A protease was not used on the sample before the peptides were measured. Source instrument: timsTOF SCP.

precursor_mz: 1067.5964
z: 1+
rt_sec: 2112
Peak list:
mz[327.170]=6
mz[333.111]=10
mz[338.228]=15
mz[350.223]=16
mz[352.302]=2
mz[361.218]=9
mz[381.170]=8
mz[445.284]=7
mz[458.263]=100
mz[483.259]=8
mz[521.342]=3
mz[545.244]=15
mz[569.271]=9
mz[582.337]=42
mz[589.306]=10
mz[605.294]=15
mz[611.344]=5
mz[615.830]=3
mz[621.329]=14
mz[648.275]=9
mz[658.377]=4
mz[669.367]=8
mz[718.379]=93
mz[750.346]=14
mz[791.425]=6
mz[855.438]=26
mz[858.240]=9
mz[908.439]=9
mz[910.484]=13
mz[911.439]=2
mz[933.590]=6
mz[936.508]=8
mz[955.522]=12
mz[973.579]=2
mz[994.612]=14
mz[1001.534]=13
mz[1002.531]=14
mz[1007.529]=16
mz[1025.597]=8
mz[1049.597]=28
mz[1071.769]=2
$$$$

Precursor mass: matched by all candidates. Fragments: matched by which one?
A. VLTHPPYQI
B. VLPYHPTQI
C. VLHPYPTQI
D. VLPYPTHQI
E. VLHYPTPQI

C
Matched b and y ions per candidate: 2 for A, 4 for B, 7 for C, 2 for D and 5 for E.

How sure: very strong, 99%
Annotated peaks: 361.218 -> y3; 458.263 -> y4; 621.329 -> y5; 718.379 -> y6; 855.438 -> y7; 350.223 -> b3; 936.508 -> b8; 1049.597 -> prec-18; 327.170 -> int(PTQ)